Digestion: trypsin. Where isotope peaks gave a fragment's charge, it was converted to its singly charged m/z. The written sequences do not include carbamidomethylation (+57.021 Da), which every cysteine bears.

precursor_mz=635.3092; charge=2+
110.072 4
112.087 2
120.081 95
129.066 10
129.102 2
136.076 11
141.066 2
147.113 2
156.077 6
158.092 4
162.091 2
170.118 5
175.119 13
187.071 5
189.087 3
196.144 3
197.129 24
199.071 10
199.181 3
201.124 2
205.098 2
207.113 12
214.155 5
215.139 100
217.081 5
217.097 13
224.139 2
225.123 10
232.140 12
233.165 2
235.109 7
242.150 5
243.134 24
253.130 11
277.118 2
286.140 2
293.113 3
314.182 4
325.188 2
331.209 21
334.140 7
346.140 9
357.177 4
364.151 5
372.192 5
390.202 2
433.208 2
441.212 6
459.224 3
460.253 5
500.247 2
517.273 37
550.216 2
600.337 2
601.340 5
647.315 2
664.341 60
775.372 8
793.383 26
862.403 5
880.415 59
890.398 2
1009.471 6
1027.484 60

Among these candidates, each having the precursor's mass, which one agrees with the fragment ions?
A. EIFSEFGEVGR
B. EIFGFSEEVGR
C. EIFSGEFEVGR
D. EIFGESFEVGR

A fits best. For the b and y ions, the match counts are 11 for A, 8 for B, 9 for C and 8 for D.

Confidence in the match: 99%
Fragment annotation: {"215.14": "a2+", "120.08": "imm F", "1027.48": "y9+", "664.34": "y6+", "880.42": "y8+", "517.27": "y5+", "793.38": "y7+", "243.13": "b2+", "331.21": "y3+", "217.10": "int. FS-H2O", "175.12": "y1+", "232.14": "y2+", "207.11": "int. FS-CO", "199.07": "int. SE-H2O", "225.12": "b2-H2O+", "346.14": "int. FSE-H2O", "775.37": "y7-H2O+", "235.11": "int. FS", "334.14": "int. EFG", "1009.47": "y9-H2O+", "372.19": "b3-H2O+", "217.08": "int. SE", "460.25": "y4+", "364.15": "int. FSE", "862.40": "y8-H2O+", "187.07": "int. GE", "158.09": "y1-NH3+", "314.18": "y3-NH3+", "189.09": "int. SE-CO", "459.22": "b4-H2O+", "647.32": "y6-NH3+", "286.14": "int. GEV", "112.09": "imm R-NH3", "277.12": "int. EF", "390.20": "b3+", "500.25": "y5-NH3+", "205.10": "int. FG", "433.21": "int. FGEV"}